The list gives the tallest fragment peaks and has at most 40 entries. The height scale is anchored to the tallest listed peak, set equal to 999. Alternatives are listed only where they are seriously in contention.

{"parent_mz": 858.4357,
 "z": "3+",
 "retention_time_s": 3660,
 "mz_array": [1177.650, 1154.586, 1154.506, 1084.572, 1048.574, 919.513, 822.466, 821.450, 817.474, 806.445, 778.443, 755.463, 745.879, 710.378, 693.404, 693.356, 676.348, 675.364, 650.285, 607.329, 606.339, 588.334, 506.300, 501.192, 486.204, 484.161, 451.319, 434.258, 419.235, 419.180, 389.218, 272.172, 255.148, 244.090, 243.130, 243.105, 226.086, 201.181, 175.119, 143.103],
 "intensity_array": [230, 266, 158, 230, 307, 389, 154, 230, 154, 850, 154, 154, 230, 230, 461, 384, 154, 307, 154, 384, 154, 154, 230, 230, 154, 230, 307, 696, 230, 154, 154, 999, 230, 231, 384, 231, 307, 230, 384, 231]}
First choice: [iTRAQ8plex]-EATSILEENQALC[Methylthio]TITSFPR
Probability: 0.99
Other contenders: nothing close
Modifications: an iTRAQ 8-plex tag on the N-terminus and methylthio (MMTS) blocking on C13
Precursor error: +1.3 ppm
Intensity explained: 47%
Cleavages seen: 10 of 19
Protein match: Glutamate--cysteine ligase catalytic subunit (GCLC, P48506)
Organism: Homo sapiens
Precursor neutral mass: 2572.285 Da
Order not fixed by the main ion series: A2-T3, S4-I5, L6-E7, E8-Q10, A11-C13, T14-I15, T16-S17
Matched peaks: y1 175.12, y2 272.17, y3 419.24, y5 607.33, y7 821.45, y10 1154.59, b1 434.26, b3 606.34, b5 806.45, b7 1048.57, y2-NH3 255.15, b3-H2O 588.33, b4-H2O 675.36, int(EENQ) 501.19

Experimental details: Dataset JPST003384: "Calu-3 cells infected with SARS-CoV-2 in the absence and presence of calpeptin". Taxonomy: Homo sapiens. Sample conditions: strain: Calu-3; material: cells. The digesting enzyme was trypsin. These spectra were measured on TripleTOF 5600.